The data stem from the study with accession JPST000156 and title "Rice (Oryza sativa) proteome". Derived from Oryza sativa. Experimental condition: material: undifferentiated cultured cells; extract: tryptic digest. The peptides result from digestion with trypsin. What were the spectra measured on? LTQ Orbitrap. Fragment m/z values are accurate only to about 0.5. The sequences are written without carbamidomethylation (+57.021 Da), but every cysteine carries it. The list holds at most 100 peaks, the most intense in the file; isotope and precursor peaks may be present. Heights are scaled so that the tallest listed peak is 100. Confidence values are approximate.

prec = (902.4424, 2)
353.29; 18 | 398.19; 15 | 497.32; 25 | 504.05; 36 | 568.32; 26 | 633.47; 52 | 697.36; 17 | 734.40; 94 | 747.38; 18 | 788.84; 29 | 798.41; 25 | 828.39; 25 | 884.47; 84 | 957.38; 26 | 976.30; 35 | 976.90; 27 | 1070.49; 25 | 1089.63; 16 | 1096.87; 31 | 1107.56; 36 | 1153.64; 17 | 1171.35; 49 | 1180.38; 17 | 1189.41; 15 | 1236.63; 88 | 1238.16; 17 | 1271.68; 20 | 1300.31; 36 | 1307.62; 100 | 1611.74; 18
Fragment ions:
mz,ion
504.05,y(4)
633.47,y(5) +E
734.40,y(6) +T
976.30,y(8) +EL
1107.56,y(9) +M
1236.63,y(10) +E
1307.62,y(11) +A
788.84,y(14)^2 +LGV
398.19,b(5)
497.32,b(6) +V
568.32,b(7) +A
697.36,b(8) +E
828.39,b(9) +M
957.38,b(10) +E
1070.49,b(11) +L
1171.35,b(12) +T
1153.64,b(12)-18
1611.74,b(16)-18
Best match: AGVLGVAEMELTEEEAR (0.99)
Modified residues: none
Monoisotopic mass: 1802.8720 Da
Precursor error: -1.0 ppm
Share of listed intensity explained: 69%
Backbone bonds with an ion: 10 of 16
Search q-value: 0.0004
Measured neutral mass: 1802.870 Da
Order not shown by the fragments: A1-V3, L4-G5, E14-R17